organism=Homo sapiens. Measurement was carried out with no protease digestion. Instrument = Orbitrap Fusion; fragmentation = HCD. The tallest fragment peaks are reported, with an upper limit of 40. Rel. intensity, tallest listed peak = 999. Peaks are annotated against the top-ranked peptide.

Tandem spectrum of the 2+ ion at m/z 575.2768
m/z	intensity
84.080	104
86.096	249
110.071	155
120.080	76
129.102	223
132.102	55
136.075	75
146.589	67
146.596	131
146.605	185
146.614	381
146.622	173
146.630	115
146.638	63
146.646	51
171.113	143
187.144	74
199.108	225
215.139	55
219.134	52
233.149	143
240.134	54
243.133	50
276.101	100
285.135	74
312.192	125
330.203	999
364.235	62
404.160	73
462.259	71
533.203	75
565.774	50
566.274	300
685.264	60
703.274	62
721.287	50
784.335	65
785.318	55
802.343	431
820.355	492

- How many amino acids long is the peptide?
  10 amino acid residues.

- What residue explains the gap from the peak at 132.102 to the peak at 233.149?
  Observed 101.047, residue mass 101.048, matched to threonine (T).

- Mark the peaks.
  - y1, 132.102
- y2, 233.149
- y3, 330.203
- b2, 276.101
- b3, 404.160
- b4, 533.203
- b6, 721.287
- b7, 820.355
- y2-H2O, 215.139
- y3-H2O, 312.192
- b6-H2O, 703.274
- b7-H2O, 802.343
- prec-H2O^2, 566.274
- internal PT-CO, 171.113
- internal PT, 199.108
- immonium L/I, 86.096

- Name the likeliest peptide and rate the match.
  M[+15.9949]QQETSVPTL
ID confidence: very strong, 99%
Close rivals: none found

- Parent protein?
  FMR1-interacting protein NUFIP2 (NUFIP2, Q7Z417), residues 245 to 254.

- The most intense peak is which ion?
  Peak at m/z 330.203, assigned y3: the last 3 residues (PTL), charge 1+.

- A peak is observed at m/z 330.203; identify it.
  m/z 330.203 is y3: the last 3 residues (PTL), charge 1+.

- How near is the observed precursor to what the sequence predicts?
  The theoretical value, m/z 575.2764, yields a relative error of +0.6 ppm.